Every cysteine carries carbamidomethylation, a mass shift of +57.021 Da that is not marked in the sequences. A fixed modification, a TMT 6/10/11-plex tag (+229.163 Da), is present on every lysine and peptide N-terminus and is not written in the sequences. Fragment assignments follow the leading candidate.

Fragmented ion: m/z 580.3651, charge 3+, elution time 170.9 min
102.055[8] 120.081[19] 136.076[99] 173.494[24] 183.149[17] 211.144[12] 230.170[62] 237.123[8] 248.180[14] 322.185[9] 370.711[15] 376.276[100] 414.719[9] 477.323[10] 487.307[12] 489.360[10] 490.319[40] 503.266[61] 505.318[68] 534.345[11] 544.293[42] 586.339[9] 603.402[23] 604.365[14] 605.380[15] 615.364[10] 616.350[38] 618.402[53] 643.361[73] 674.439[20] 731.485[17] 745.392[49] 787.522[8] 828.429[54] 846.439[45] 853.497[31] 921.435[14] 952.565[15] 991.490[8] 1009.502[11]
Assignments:
376.28  y1
490.32  y2
603.40  y3
674.44  y4
787.52  y5
544.29  b3
643.36  b4
853.50  b6
952.57  b7
615.36  a4
230.17  whole tag
ID: DAQVPIVLAINK - confident
Modified residues: only the fixed ones | Chemical formula: C74[13C]8H141N17[15N]2O21 | Calculated mass: 1738.0759 Da | Error: -1.4 ppm | Measured neutral mass: 1738.073 Da | Order not shown by the fragments: D1-Q3, P5-I6

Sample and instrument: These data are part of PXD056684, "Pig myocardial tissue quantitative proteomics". Sample organism: Sus scrofa domesticus. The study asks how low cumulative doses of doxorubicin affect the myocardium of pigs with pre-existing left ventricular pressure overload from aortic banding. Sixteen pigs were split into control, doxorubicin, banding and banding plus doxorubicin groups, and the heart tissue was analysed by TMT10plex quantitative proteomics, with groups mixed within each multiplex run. Experimental condition: strain: Large White; material: myocardial tissue. Digest: trypsin. The instrument in this experiment was Orbitrap Fusion; ions were fragmented by HCD.